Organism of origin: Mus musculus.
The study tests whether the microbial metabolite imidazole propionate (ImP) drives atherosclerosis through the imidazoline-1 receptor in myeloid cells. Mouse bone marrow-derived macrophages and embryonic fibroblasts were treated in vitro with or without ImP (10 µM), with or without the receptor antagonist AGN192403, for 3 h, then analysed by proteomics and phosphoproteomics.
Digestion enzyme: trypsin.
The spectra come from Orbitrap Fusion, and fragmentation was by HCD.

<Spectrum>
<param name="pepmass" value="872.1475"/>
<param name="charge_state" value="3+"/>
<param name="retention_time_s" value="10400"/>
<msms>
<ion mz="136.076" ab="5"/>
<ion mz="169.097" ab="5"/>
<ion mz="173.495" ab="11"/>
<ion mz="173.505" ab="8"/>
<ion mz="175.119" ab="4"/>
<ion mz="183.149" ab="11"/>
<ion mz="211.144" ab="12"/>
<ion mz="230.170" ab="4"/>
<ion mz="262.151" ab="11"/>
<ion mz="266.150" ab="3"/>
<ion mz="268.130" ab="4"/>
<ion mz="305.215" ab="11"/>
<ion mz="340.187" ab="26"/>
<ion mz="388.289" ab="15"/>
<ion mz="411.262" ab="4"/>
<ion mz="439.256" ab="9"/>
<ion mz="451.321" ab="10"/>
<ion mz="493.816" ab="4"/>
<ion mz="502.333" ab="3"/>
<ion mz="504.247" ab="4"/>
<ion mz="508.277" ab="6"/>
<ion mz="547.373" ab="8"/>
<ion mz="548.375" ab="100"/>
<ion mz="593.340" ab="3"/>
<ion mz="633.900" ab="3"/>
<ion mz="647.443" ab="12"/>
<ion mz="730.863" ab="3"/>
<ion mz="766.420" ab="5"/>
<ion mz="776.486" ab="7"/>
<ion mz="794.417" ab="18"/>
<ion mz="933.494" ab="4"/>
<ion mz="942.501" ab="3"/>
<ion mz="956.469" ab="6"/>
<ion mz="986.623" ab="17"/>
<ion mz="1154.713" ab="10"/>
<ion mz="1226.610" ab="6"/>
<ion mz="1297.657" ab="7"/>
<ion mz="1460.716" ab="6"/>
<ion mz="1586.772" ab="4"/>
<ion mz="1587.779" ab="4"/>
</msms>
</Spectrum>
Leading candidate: SNC[Carbamidomethyl]K[TMTpro]PSTFAYPAPLEVPK[TMTpro] (high)
Mass error: +3.2 ppm
Cleavages seen: 9 of 17
Protein: 26S proteasome non-ATPase regulatory subunit 1 (Psmd1, Q3TXS7)
Protein positions: 804-821
Observed mass: 2613.421 Da
Residues whose order the peaks leave open: S1-K4, P5-F8, P11-A12, P13-L14
Fragment annotation: 451.321 (y1), 548.375 (y2), 647.443 (y3), 776.486 (y4), 986.623 (y6), 493.816 (y6 2+), 1154.713 (y8), 794.417 (b4), 1226.610 (b8), 1297.657 (b9), 1460.716 (b10), 730.863 (b10 2+), 766.420 (a4), 169.097 (internal-PA), 183.149 (internal-PL-CO), 211.144 (internal-PL), 266.150 (internal-PAP), 340.187 (internal-PLE), 439.256 (internal-PLEV), 504.247 (internal-PSTFA), 508.277 (internal-PAPLE), 593.340 (internal-C[Carbamidomethyl]K[TMTpro]), 136.076 (immonium Y), 305.215 (cleaved tag)